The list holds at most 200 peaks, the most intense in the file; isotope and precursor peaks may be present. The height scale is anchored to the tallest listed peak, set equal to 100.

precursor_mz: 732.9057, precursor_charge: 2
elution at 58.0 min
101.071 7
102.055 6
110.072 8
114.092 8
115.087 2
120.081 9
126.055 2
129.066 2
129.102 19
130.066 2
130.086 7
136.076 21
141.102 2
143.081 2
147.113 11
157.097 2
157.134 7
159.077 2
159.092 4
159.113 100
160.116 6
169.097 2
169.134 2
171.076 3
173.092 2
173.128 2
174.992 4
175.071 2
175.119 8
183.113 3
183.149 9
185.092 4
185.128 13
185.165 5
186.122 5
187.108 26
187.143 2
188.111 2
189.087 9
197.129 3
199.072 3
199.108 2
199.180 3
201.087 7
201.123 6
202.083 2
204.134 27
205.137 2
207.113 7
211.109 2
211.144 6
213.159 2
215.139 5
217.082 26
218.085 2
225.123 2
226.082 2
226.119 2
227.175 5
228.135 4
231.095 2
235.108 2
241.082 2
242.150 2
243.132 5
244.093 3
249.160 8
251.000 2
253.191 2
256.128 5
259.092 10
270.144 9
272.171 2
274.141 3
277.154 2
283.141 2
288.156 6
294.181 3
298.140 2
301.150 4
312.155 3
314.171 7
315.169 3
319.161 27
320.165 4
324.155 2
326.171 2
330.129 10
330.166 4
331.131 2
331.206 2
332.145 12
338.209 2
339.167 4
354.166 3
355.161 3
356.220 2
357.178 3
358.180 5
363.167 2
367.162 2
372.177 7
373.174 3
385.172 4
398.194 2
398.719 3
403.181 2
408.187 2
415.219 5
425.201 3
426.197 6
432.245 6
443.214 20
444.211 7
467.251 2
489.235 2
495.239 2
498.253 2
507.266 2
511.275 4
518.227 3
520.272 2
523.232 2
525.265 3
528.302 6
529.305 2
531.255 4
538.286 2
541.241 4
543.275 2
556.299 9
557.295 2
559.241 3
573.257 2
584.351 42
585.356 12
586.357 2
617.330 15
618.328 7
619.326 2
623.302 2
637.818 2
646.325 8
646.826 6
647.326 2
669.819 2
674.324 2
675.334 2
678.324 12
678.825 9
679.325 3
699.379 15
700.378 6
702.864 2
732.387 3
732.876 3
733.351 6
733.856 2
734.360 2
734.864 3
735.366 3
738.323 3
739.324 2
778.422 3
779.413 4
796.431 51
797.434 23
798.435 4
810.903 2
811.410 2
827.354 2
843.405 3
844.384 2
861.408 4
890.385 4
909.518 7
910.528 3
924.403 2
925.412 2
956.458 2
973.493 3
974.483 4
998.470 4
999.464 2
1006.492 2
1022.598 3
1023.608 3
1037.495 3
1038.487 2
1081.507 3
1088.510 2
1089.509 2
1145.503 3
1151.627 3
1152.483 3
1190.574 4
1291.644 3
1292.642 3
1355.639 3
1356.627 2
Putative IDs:
1) LAEEILPN[+0.9840]GPVGVR, probability 99%
Calculated monoisotopic mass: 1463.7984 Da
Error: -1.1 ppm
Explained intensity: 26%
Protein match: SD19268p (Dmel\CG8778, A1Z934)
Protein positions: 234-247
Species: Drosophila melanogaster
Order not shown by the fragments: L1-A2, G9-V11, G12-V13
Ion assignments:
796.431: y8
584.351: y6
797.434: y8 isotope
443.214: b4
699.379: y7
185.128: b2
585.356: y6 isotope
330.129: int AEE
556.299: b5
175.119: y1
314.171: b3
157.134: a2
909.518: y9
372.177: int EEI
528.302: a5
102.055: immonium E
700.378: y7 isotope
415.219: a4
798.435: y8 2nd isotope
354.166: int EEI-H2O
910.528: y9 isotope
1022.598: y10
398.719: y8^2+
1023.608: y10 isotope
425.201: b4-H2O
356.220: int EIL
586.357: y6 2nd isotope
529.305: a5 isotope
331.131: int AEE isotope
538.286: b5-H2O
331.206: y3
367.162: int PN[+0.9840]GP
338.209: int EIL-H2O
326.171: int LPN[+0.9840]

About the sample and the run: The biological material was derived from Drosophila melanogaster. Peptides were generated by digestion with trypsin. The instrument was Q Exactive, and the fragmentation method was HCD.